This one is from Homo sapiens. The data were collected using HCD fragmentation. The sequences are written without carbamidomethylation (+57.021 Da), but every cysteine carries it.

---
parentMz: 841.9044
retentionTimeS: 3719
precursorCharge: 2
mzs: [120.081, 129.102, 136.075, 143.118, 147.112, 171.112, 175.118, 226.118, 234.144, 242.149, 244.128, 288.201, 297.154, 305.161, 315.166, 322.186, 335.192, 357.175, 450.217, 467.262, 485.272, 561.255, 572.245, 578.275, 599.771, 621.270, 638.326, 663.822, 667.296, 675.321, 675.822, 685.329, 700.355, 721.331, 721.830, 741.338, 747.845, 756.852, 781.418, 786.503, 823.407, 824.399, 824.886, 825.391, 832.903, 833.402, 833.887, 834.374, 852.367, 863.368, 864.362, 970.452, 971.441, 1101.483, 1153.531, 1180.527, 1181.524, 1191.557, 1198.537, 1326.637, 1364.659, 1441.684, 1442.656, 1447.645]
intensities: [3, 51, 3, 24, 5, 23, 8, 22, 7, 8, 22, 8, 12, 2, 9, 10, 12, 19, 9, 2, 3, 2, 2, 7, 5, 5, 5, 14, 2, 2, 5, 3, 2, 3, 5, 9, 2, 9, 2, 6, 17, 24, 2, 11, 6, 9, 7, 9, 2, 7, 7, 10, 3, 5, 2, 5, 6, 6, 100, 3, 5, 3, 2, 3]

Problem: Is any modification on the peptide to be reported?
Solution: None to report.

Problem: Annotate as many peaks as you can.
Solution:
- y1-H2O, 129.102
- immonium Y, 136.075
- a2, 143.118
- y1, 147.112
- b2, 171.112
- y2, 234.144
- b3, 242.149
- int DK, 244.128
- int ADK, 315.166
- y3, 335.192
- b4, 357.175
- y4, 450.217
- b5-H2O, 467.262
- b5, 485.272
- y5-NH3, 561.255
- y5, 578.275
- y10++, 599.771
- int PMTQY, 621.270
- y11++, 663.822
- y12++, 721.331
- y12++ M+1, 721.830
- y6, 741.338
- y13-H2O++, 747.845
- y13++, 756.852
- precursor-H2O++, 832.903
- precursor-H2O++ M+1, 833.402
- y7-NH3, 852.367
- y8, 970.452
- y9, 1101.483
- y10-H2O, 1180.527
- y10-H2O M+1, 1181.524
- y10, 1198.537
- y11, 1326.637

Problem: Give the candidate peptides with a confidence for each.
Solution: GIADKPMTQYQDTSK, 0.99

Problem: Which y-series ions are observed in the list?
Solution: y1, y2, y3, y4, y5, y6, y8, y9, y10, y11, y12 and y13.

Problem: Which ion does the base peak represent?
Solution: The peak at m/z 1198.537 is y10: the last 10 residues (PMTQYQDTSK), charge 1+.

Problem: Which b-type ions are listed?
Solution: b2, b3, b4 and b5.

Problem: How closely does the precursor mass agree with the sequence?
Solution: The m/z calculates to 841.9063, so the error is -2.3 ppm.